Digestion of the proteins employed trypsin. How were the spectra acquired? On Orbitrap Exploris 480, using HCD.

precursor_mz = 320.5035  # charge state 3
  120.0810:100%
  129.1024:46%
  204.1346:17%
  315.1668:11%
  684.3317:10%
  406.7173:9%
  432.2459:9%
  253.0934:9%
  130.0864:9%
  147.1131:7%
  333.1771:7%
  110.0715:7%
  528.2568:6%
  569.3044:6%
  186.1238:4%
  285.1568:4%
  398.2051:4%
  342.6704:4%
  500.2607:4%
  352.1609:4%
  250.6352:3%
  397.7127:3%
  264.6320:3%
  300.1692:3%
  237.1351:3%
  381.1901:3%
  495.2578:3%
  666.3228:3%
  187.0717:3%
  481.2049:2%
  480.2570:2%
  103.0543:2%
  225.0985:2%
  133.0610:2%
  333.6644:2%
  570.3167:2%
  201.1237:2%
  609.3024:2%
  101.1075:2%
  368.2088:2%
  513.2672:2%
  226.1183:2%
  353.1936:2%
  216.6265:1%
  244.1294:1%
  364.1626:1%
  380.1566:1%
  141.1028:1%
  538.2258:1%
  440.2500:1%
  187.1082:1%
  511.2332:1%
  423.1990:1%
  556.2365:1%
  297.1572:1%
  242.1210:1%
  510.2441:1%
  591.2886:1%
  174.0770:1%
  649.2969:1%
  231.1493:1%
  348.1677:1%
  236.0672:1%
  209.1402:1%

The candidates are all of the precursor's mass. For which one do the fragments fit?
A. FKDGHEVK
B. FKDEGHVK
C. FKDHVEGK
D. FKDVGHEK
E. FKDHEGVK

Select C (FKDHVEGK).

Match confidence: 99%
Peak labels:
147.1131,y1
204.1346,y2
333.1771,y3
432.2459,y4
216.6265,y4++
569.3044,y5
285.1568,y5++
684.3317,y6
342.6704,y6++
406.7173,y7++
528.2568,b4
264.6320,b4++
129.1024,y1-H2O
130.0864,y1-NH3
186.1238,y2-H2O
187.1082,y2-NH3
315.1668,y3-H2O
666.3228,y6-H2O
333.6644,y6-H2O++
397.7127,y7-H2O++
398.2051,y7-NH3++
510.2441,b4-H2O
511.2332,b4-NH3
500.2607,a4
187.0717,int(EG)
209.1402,int(HV-CO)
225.0985,int(DH-CO)
237.1351,int(HV)
244.1294,int(KD)
253.0934,int(DH)
352.1609,int(DHV)
381.1901,int(KDH)
423.1990,int(HVEG)
480.2570,int(KDHV)
481.2049,int(DHVE)
101.1075,immonium K
110.0715,immonium H
120.0810,immonium F